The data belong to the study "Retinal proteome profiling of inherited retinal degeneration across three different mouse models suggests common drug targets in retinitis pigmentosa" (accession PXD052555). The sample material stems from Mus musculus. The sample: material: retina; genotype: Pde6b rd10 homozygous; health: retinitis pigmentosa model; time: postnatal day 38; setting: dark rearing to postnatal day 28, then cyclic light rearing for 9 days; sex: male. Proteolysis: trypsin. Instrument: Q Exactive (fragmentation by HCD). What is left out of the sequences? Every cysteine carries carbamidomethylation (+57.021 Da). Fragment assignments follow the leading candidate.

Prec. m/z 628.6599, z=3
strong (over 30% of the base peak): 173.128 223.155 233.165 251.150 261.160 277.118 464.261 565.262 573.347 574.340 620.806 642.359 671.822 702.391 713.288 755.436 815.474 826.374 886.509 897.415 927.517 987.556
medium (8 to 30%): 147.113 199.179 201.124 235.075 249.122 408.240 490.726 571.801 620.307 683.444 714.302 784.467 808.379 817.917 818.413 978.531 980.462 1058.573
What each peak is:
147.113  y1 +K
573.347  y5
702.391  y6 +E
815.474  y7 +L
408.240  y7++
886.509  y8 +A
987.556  y9 +T
251.150  b2 +HL
713.288  b6
826.374  b7 +L
897.415  b8 +A
490.726  b9-H2O++
223.155  a2
Potential peptides:
* HLTMDDLATALEGNRVK: very strong, 99%
Theoretical neutral mass: 1882.9571 Da
Precursor error: +0.4 ppm
Cleavages seen: 9 of 16
Neutral mass: 1882.958 Da
Order not shown by the fragments: H1-L2, T3-D6, G13-V16